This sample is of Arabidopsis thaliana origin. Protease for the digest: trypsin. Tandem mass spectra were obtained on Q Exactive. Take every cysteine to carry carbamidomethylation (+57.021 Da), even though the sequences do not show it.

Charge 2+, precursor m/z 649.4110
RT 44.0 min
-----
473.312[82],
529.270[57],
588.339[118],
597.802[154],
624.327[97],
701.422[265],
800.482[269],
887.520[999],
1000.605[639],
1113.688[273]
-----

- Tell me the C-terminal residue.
  Lysine, written K.

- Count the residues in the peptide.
  Peptide length = 12 residues.

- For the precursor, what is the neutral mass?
  The expression (m/z − 1.00728) × 2 evaluates to 1296.807 Da.

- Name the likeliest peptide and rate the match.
  AIIISVIDNLVK
Confidence in the match: secure, 99%

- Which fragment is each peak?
  473.312 -> y(4) | 588.339 -> y(5) | 701.422 -> y(6) | 800.482 -> y(7) | 887.520 -> y(8) | 1000.605 -> y(9) | 1113.688 -> y(10)

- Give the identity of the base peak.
  The peak at m/z 887.520 comes from y(8), that is, the last 8 residues (SVIDNLVK), charge 1+.